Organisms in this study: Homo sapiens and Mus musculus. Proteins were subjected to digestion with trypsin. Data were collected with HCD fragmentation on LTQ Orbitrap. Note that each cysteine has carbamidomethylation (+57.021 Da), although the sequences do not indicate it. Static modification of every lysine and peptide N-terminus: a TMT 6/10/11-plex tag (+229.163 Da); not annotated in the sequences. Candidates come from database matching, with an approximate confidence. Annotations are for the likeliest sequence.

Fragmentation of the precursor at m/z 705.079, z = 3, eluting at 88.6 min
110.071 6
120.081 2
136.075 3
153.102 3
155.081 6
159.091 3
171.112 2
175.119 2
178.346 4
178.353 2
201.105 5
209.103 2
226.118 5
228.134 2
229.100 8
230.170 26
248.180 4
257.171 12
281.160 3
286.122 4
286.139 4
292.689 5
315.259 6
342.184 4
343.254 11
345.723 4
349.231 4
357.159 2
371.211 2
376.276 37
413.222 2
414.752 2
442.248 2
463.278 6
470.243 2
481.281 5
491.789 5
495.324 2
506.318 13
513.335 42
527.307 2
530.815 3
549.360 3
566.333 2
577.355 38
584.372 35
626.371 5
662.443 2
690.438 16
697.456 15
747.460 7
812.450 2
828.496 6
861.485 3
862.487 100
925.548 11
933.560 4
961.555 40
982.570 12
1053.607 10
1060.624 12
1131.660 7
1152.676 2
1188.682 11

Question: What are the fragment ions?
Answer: imm H at 110.071, imm Y at 136.075, int(GP) at 155.081, int(IG) at 171.112, int(PM-CO) at 201.105, int(AH) at 209.103, int(AGP) at 226.118, int(VAG) at 228.134, int(PM) at 229.100, intact tag at 230.170, y2²⁺ at 257.171, int(GPM) at 286.122, int(IGD) at 286.139, y3²⁺ at 292.689, a1 at 315.259, int(PML) at 342.184, b1 at 343.254, y4²⁺ at 349.231, int(AGPM) at 357.159, y1 at 376.276, int(PMLA) at 413.222, y5²⁺ at 414.752, y6²⁺ at 463.278, y7²⁺ at 491.789, y2-H2O at 495.324, b2 at 506.318, y2 at 513.335, y8²⁺ at 527.307, a3 at 549.360, b3 at 577.355, y3 at 584.372, y10²⁺ at 626.371, a4 at 662.443, b4 at 690.438, y4 at 697.456, b5 at 747.460, y5 at 828.496, b6 at 862.487, y6 at 925.548, a7 at 933.560, b7 at 961.555, y7 at 982.570, y8 at 1053.607, b8 at 1060.624, b9 at 1131.660, y9 at 1152.676, b10 at 1188.682

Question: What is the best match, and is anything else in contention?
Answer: IYAIGDVVAGPMLAHK (99%)

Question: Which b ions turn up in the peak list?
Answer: b1, b2, b3, b4, b5, b6, b7, b8, b9 and b10.

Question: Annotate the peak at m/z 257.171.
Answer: m/z 257.171 is y2²⁺: the last 2 residues (HK), charge 2+.

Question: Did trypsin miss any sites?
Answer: No.